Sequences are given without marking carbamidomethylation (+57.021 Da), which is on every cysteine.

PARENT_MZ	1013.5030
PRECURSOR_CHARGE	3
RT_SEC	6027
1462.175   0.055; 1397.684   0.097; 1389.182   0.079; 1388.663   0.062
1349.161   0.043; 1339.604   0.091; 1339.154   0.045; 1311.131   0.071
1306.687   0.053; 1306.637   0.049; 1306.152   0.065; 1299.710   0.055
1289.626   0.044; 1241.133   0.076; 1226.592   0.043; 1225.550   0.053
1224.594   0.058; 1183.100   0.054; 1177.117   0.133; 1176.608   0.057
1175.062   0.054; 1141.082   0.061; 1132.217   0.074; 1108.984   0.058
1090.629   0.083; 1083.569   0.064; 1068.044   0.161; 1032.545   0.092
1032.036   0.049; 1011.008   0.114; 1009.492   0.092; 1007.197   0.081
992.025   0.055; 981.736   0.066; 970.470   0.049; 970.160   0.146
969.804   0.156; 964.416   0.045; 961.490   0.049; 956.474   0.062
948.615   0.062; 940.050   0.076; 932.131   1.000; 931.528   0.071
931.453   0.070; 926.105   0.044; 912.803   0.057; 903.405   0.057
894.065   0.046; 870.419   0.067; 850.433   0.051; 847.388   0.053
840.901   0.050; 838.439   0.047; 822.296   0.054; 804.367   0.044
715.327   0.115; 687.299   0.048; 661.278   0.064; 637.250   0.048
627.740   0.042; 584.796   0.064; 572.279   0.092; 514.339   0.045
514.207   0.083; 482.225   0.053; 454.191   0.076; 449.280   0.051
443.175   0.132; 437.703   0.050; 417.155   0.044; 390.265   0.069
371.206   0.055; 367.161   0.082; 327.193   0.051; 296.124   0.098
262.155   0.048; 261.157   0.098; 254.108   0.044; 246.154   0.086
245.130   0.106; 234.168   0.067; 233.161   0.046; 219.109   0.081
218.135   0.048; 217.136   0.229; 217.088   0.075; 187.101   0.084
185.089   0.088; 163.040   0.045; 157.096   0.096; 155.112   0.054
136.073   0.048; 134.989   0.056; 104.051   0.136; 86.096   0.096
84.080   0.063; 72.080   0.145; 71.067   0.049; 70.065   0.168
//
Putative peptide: MLPSEEAFAAAVSALGIENKDDVVVYDGK
Estimated probability: 0.80
Could also be: something unlisted 0.20
Fragment matches: immonium P at 70.065; immonium V at 72.080; immonium K-NH3 at 84.080; immonium L/I at 86.096; immonium M at 104.051; immonium Y at 136.073; a(2) at 217.136; b(2) at 245.130; int. PSEE at 443.175; y(4) at 482.225; int. PSEEAF at 661.278; b(6) at 687.299; y(27)+++ at 932.131; y(9) at 1009.492; y(20)++ at 1032.036; y(20)++ isotope at 1032.545; y(22)++ at 1141.082; y(23)++ at 1176.608; y(23)++ isotope at 1177.117; y(24)++ at 1241.133; y(26)++ at 1349.161; y(27)-H2O++ at 1388.663; y(27)-NH3++ at 1389.182; y(27)++ at 1397.684

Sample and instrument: Species: Morus alba. Conditions of this sample: material: suspension culture cells; extract: total protein, phenol extraction, tryptic digest. Proteins were subjected to digestion with trypsin. The spectra come from 6550 iFunnel Q-TOF LC/MS, and fragmentation was by CID.